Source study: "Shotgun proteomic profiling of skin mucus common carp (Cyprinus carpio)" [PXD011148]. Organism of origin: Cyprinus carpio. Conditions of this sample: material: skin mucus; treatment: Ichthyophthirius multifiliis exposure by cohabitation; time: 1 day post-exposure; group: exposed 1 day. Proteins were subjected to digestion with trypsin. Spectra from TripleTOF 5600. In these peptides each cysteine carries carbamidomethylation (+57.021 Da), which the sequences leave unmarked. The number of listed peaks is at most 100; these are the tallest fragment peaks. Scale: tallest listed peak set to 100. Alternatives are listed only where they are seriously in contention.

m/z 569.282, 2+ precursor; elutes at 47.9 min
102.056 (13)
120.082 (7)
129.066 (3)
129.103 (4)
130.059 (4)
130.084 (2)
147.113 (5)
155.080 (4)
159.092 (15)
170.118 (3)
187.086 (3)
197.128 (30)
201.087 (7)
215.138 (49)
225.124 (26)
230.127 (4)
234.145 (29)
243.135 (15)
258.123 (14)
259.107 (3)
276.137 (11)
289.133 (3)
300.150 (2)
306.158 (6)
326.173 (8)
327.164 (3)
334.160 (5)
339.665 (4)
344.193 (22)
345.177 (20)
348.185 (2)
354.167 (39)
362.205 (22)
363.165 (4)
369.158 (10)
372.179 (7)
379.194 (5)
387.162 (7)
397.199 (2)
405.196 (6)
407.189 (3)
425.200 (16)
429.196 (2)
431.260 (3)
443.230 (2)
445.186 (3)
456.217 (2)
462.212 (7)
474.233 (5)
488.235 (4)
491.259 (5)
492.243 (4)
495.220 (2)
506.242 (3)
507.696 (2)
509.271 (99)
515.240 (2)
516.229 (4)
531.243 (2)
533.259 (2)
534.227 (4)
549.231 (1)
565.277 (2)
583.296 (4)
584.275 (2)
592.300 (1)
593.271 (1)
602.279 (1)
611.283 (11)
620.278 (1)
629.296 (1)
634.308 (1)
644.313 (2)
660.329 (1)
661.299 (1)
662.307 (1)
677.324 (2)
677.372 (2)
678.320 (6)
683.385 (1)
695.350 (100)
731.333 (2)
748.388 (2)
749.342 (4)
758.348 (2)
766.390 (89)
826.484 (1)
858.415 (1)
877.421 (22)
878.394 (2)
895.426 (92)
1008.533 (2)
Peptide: ELEAWFQSK, 99%
Chemical formula: C53H76N12O16
Monoisotopic mass: 1136.5502 Da
Backbone bonds with an ion: 8 of 8
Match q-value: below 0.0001
Residues whose order the peaks leave open: none
Peak identities:
m/z 147.113: y1
m/z 234.145: y2
m/z 362.205: y3
m/z 509.271: y4
m/z 695.350: y5
m/z 348.185: y5^2
m/z 766.390: y6
m/z 895.426: y7
m/z 1008.533: y8
m/z 243.135: b2
m/z 372.179: b3
m/z 629.296: b5
m/z 129.103: y1-H2O
m/z 130.084: y1-NH3
m/z 344.193: y3-H2O
m/z 345.177: y3-NH3
m/z 491.259: y4-H2O
m/z 492.243: y4-NH3
m/z 678.320: y5-NH3
m/z 339.665: y5-NH3^2
m/z 748.388: y6-H2O
m/z 877.421: y7-H2O
m/z 878.394: y7-NH3
m/z 225.124: b2-H2O
m/z 354.167: b3-H2O
m/z 425.200: b4-H2O
m/z 611.283: b5-H2O
m/z 758.348: b6-H2O
m/z 102.056: a1
m/z 215.138: a2
m/z 201.087: internal EA
m/z 258.123: internal AW
m/z 276.137: internal FQ
m/z 363.165: internal FQS
m/z 405.196: internal AWF
m/z 462.212: internal WFQ
m/z 120.082: imm F
m/z 159.092: imm W